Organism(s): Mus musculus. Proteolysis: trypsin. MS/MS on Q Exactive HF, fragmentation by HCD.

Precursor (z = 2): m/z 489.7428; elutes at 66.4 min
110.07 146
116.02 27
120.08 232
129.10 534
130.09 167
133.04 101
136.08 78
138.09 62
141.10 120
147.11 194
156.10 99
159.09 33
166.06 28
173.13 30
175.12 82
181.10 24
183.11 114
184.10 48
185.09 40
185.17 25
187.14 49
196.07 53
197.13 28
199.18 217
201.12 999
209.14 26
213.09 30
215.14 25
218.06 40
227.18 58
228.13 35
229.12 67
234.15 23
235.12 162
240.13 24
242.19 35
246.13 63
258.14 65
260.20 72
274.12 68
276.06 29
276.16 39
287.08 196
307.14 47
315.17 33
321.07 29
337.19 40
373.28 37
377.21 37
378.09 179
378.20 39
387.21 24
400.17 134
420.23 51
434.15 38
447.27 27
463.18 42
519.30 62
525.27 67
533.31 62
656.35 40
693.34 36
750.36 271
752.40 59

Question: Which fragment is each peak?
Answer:
m/z 201.12: a2
m/z 129.10: y1-H2O
m/z 750.36: y6
m/z 147.11: y1
m/z 378.09: internal GC(cam)C(cam)
m/z 130.09: y1-NH3
m/z 133.04: C(cam) immonium
m/z 260.20: y2
m/z 229.12: b2
m/z 258.14: a3
m/z 533.31: y4
m/z 434.15: internal C(cam)C(cam)L
m/z 373.28: y3
m/z 693.34: y5
m/z 242.19: y2-H2O
m/z 387.21: internal C(cam)LL

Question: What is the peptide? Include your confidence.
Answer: DLGC(cam)C(cam)LLK
Estimated probability: 0.99
Lower-ranked matches: none found

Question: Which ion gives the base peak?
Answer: Peak at m/z 201.12, assigned a2: the first 2 residues (DL), charge 1+, minus CO.